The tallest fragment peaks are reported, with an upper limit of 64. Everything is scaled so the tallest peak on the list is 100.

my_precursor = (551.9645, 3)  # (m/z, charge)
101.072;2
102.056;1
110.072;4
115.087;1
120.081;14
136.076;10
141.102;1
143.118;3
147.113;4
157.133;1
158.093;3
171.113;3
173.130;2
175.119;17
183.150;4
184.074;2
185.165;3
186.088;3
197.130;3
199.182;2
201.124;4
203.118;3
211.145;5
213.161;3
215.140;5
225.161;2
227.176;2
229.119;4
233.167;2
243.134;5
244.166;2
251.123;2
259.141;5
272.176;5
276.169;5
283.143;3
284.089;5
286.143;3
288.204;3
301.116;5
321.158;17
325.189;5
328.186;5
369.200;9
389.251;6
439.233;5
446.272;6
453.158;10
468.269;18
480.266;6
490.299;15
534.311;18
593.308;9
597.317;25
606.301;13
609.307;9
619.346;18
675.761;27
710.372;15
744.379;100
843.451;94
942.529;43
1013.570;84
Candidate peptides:
  GAGQDLVAVVFEVHGR	confident, 99%
Modified residues: none
Precursor mass error: +5.0 ppm
Share of listed intensity explained: 63%
Bonds covered: 9 of 15
Protein match: Acylphosphatase (BN1205_075510, B9PKZ0)
Location: 12-27
Organism: Toxoplasma gondii
Observed mass: 1652.872 Da
Residues the ladder does not order: G1-G3, Q4-V7, H14-G15
Matched peaks: a2 101.07; immonium E 102.06; immonium H 110.07; immonium F 120.08; int. VA-CO 143.12; a3 158.09; int. VA 171.11; y1 175.12; int. LV-CO 185.17; b3 186.09; int. DL-CO 201.12; int. LV 213.16; int. DL 229.12; int. GQD 301.12; int. DLV 328.19; y3 369.20; y4 468.27; y5 597.32; y6 744.38; y7 843.45; y8 942.53; y9 1013.57

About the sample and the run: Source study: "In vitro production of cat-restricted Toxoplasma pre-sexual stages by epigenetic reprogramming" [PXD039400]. Species listed for the study: Homo sapiens and Toxoplasma gondii RH. Recorded for this sample: strain: RH AP2XII-1 mAID / AP2XI-2 mAID; material: infected human foreskin fibroblast cells; genotype: AP2XII-1 and AP2XI-2 conditional double knockdown (auxin-inducible degron); treatment: indole-3-acetic acid (AP2 depletion); time: 48 h; medium: DMEM with 10% fetal bovine serum. The proteins had been digested by trypsin. The mass spectrometer was Q Exactive HF.